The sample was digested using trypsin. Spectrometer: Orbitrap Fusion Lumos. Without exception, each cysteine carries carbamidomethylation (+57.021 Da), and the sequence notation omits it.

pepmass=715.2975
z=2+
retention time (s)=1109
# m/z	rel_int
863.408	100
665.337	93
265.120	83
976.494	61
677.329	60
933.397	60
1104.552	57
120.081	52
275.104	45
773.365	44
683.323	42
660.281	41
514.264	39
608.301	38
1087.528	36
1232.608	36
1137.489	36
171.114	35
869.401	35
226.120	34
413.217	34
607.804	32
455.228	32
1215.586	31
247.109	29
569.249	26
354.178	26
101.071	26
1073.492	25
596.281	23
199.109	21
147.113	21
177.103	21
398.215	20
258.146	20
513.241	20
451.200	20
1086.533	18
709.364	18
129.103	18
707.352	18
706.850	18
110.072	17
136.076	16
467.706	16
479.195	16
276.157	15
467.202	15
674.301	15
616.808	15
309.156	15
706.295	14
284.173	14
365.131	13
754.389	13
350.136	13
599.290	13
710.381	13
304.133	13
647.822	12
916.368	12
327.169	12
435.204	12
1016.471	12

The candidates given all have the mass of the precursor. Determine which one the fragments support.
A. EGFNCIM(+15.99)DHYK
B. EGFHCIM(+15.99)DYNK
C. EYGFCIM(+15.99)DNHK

C, EYGFCIM(+15.99)DNHK.

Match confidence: firm
Ion assignments:
y1 147.113
y2 284.173
y3 398.215
y4 513.241
y5 660.281
y6 773.365
y7 933.397
y7(2+) 467.202
y9 1137.489
y9(2+) 569.249
b3 350.136
y1-H2O 129.103
y5-CH4SO 596.281
y6-CH4SO 709.364
y7-CH4SO 869.401
y7-NH3 916.368
y7-CH4SO(2+) 435.204
y8-CH4SO 1016.471
y9-CH4SO 1073.492
b2-H2O 275.104
b4-H2O 479.195
a2 265.120
parent-H2O(2+) 706.295
internal GFC 365.131
imm. H 110.072
imm. F 120.081
imm. Y 136.076
y7(2+) isotope 467.706
Looks chimeric with: TPQQLWYTHEK, charge 2, m/z 715.86; its peaks: b2 199.109, y2 276.157, b3 327.169, y3 413.217, b4 455.228, y4 514.264, y5 677.329, b6 754.389, y6 863.408, y7 976.494, y8 1104.552, y9 1232.608